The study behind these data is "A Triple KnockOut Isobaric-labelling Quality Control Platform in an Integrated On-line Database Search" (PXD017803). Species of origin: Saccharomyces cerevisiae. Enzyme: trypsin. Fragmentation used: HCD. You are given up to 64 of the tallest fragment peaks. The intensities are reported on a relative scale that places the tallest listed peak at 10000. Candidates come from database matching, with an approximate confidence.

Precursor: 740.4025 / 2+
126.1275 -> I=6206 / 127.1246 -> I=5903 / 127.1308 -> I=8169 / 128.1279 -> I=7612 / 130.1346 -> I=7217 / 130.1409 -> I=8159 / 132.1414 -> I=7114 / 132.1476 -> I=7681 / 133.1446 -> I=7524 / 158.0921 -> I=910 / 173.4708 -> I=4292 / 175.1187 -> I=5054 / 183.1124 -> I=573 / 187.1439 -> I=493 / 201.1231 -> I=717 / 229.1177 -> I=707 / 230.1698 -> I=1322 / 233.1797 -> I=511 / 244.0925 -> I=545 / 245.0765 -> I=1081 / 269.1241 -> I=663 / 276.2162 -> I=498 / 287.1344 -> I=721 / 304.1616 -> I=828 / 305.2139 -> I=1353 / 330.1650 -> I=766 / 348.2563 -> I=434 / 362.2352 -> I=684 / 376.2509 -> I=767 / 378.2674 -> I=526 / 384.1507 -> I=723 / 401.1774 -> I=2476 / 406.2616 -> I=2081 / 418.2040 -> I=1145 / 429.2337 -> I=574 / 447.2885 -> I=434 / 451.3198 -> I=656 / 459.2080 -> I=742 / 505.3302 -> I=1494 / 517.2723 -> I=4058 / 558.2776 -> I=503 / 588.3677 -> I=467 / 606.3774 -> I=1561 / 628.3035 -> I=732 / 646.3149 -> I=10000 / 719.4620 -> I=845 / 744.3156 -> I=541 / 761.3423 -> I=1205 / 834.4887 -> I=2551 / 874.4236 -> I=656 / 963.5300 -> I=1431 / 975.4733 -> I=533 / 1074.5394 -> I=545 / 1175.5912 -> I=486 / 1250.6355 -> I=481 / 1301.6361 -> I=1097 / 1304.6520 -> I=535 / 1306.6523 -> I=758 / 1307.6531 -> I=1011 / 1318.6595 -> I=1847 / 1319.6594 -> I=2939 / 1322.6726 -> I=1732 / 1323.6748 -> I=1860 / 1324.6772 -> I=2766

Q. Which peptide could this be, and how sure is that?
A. [iTRAQ8plex]-TVTLDEVNER
Probability: 0.99

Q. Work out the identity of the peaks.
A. y1-NH3 = 158.0921, y1 = 175.1187, y2-NH3 = 287.1344, y2 = 304.1616, intact tag = 305.2139, int(TLD) = 330.1650, a1 = 378.2674, y3-NH3 = 401.1774, b1 = 406.2616, y3 = 418.2040, int(VTLD) = 429.2337, int(TLDE) = 459.2080, b2 = 505.3302, y4 = 517.2723, b3-H2O = 588.3677, b3 = 606.3774, y5-H2O = 628.3035, y5 = 646.3149, b4 = 719.4620, y6-NH3 = 744.3156, y6 = 761.3423, b5 = 834.4887, y7 = 874.4236, b6 = 963.5300, y8 = 975.4733, y9 = 1074.5394

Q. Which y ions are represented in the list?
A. y1, y2, y3, y4, y5, y6, y7, y8 and y9.

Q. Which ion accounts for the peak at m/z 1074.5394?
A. m/z 1074.5394, ion y9, the last 9 residues (VTLDEVNER), charge 1+.